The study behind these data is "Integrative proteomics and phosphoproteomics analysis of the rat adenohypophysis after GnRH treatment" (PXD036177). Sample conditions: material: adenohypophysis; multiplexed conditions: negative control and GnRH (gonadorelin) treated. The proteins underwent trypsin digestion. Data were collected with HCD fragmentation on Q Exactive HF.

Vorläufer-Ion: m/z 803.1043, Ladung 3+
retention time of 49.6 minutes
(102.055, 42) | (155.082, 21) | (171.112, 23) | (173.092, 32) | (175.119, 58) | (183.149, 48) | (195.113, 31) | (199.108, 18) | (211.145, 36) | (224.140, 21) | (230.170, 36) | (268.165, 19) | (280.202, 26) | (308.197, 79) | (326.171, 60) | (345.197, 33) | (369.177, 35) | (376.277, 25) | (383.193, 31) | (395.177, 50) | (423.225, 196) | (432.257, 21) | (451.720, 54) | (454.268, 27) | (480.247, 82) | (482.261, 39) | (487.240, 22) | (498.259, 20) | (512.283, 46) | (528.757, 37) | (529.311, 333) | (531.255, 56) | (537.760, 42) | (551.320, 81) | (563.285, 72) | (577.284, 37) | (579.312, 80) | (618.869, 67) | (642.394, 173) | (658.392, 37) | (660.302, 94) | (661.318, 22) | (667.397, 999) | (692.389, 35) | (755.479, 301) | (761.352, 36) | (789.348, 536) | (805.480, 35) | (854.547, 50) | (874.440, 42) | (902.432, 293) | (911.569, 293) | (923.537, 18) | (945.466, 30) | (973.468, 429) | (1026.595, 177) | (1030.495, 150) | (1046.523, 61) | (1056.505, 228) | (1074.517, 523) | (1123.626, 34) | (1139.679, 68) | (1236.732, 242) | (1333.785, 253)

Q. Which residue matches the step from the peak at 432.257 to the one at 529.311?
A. Delta = 97.054; match: proline (P) (residue mass 97.053).

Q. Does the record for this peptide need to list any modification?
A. Yes. Modification list: a TMT 6/10/11-plex tag on the N-terminus.

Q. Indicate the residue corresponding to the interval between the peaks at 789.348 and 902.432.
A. Here the gap is 113.084, a match for leucine or isoleucine (L/I) with its residue mass of 113.084.

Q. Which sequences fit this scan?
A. (tmt)-DGEEELATPPLDGVILPGVTR (confidence 99%)

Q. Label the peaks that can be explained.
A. 102.055 (imm. E), 155.082 (PG internal), 171.112 (TP-CO internal), 173.092 (AT internal), 175.119 (y1), 183.149 (PL-CO internal), 195.113 (PP internal), 199.108 (TP internal), 211.145 (PL internal), 230.170 (whole tag), 268.165 (LPG internal), 308.197 (PPL internal), 326.171 (PLD internal), 345.197 (b1), 383.193 (PLDG internal), 423.225 (PPLD internal), 432.257 (y4), 480.247 (PPLDG internal), 482.261 (PLDGV internal), 512.283 (y5-NH3), 529.311 (y5), 579.312 (PPLDGV internal), 618.869 (y12++), 642.394 (y6), 658.392 (y13-H2O++), 660.302 (b4), 667.397 (y13++), 755.479 (y7), 761.352 (a5), 789.348 (b5), 854.547 (y8), 874.440 (a6), 902.432 (b6), 911.569 (y9), 973.468 (b7), 1026.595 (y10), 1046.523 (a8), 1056.505 (b8-H2O), 1074.517 (b8), 1139.679 (y11), 1236.732 (y12), 1333.785 (y13)

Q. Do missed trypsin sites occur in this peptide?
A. It has none.

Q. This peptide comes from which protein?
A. Branched-chain-amino-acid aminotransferase, cytosolic (Bcat1, P54690), residues 296 to 316; number of other genes with the same peptide: 1.

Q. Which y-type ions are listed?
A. y1, y4, y5, y6, y7, y8, y9, y10, y11, y12 and y13.